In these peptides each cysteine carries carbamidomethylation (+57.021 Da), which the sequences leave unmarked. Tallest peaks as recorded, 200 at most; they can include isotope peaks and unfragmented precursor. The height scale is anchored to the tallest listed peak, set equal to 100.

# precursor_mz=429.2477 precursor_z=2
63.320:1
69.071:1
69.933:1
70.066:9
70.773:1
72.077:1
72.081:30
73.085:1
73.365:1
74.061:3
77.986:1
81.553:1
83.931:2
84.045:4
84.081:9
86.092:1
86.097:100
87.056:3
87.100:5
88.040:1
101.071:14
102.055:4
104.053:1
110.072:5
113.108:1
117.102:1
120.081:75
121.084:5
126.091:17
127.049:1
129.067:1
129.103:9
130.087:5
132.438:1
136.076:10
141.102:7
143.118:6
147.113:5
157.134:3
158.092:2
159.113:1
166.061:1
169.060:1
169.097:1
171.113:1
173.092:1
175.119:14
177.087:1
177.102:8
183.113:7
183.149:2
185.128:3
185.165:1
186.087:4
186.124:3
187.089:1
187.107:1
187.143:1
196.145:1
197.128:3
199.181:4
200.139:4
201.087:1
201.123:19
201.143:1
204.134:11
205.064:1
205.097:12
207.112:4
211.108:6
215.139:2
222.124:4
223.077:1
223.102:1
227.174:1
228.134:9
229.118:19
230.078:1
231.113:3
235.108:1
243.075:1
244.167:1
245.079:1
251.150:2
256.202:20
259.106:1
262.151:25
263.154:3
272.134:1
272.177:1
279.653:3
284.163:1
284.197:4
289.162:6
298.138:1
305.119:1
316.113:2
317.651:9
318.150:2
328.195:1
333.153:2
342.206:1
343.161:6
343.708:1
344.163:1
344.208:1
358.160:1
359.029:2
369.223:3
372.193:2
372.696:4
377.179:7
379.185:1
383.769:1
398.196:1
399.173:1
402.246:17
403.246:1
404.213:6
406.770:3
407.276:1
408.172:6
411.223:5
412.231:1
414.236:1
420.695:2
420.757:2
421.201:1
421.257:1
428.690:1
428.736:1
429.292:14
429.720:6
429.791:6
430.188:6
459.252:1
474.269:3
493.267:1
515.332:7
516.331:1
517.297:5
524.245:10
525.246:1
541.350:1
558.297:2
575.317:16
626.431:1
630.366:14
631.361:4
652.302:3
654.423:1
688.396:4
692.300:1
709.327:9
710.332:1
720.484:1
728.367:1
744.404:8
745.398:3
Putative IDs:
#1 INDIINR, probability 99%
Molecular formula: C36H64N12O12; Calculated mass: 856.4767 Da; Matched intensity: 25%; Bond coverage: 6 of 6; Observed mass: 856.481 Da
Peak assignments: 175.119: y1, 289.162: y2, 402.246: y3, 515.332: y4, 630.366: y5, 744.404: y6, 228.134: b2, 343.161: b3, 158.092: y1-NH3, 272.134: y2-NH3, 211.108: b2-NH3, 200.139: a2, 86.097: L/I immonium, 87.056: N immonium, 88.040: D immonium, 87.100: L/I immonium isotope, 201.143: a2 isotope, 344.163: b3 isotope, 403.246: y3 isotope, 516.331: y4 isotope
Further peaks fit a co-eluting peptide: FGQFDSR, charge 2, m/z 428.70; its peaks: 205.097: b2, 262.151: y2, 333.153: b3, 377.179: y3, 524.245: y4, 652.302: y5, 709.327: y6

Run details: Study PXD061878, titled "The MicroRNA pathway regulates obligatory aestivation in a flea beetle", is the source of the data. Sample: Psylliodes chrysocephalus. The sample: material: whole body, adult females (pool of 4). Cleaved with trypsin. The peptide ions were fragmented by HCD; the mass spectrometer was Q Exactive.